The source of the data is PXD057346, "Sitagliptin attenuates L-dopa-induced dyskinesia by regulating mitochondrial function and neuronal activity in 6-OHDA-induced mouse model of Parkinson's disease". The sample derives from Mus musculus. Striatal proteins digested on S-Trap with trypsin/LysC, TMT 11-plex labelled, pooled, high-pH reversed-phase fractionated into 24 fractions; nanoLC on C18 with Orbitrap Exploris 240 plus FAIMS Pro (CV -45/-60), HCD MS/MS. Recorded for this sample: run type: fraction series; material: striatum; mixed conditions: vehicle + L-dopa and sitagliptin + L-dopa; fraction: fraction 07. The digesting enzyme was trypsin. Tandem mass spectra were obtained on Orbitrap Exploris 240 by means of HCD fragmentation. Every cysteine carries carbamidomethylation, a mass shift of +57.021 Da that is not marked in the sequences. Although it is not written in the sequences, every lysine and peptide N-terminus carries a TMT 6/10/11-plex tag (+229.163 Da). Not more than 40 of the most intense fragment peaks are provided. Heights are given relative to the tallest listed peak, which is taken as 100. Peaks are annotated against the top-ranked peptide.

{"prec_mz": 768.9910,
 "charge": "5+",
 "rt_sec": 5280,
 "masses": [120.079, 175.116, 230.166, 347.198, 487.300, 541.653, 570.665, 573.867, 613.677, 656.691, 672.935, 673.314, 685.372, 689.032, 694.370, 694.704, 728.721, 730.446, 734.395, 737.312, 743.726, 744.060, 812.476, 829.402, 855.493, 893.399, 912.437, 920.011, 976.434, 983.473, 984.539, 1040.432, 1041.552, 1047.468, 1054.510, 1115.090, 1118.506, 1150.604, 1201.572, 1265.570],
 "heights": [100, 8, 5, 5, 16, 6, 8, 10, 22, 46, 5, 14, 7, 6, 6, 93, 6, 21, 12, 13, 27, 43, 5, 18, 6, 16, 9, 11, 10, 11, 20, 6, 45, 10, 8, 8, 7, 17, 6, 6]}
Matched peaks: y1 +R 175.116 | y3 +TA 347.198 | y6 +NM[Oxidation]E 737.312 | y8 +GV 893.399 | y9 +M[Oxidation] 1040.432 | b4++ 573.867 | b6++ +VV 672.935 | b7++ +D 730.446 | b7+++ 487.300 | b8+++ +Y 541.653 | b9++ +S 855.493 | b9+++ 570.665 | b10++ +E 920.011 | b10+++ 613.677 | b11++ +E 984.539 | b11+++ 656.691 | b12++ +N 1041.552 | b12+++ 694.704 | b13++ +F 1115.090 | b13+++ 743.726 | b14++ +A 1150.604 | y6-CH4SO 673.314 | y8-CH4SO 829.402 | y9-CH4SO 976.434 | y10-CH4SO 1047.468 | y11-CH4SO 1118.506 | y12-CH4SO 1265.570 | F immonium 120.079 | cleaved tag 230.166 | b13+++ isotope 744.060
Suggested sequence: KSKDVVDYSEENFAIVFAAM[Oxidation]GVNM[Oxidation]ETAR (almost certain, 99%)
Theoretical neutral mass: 3839.9682 Da
Error: -12.9 ppm
Explained intensity: 89%
Cleavages seen: 15 of 27
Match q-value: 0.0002
From protein: V-type proton ATPase subunit B, brain isoform (Atp6v1b2, P62814)
Neutral mass: 3839.919 Da
Stretches of unproven order: K1-D4, I15-A19, G21-V22, N23-E25, T26-A27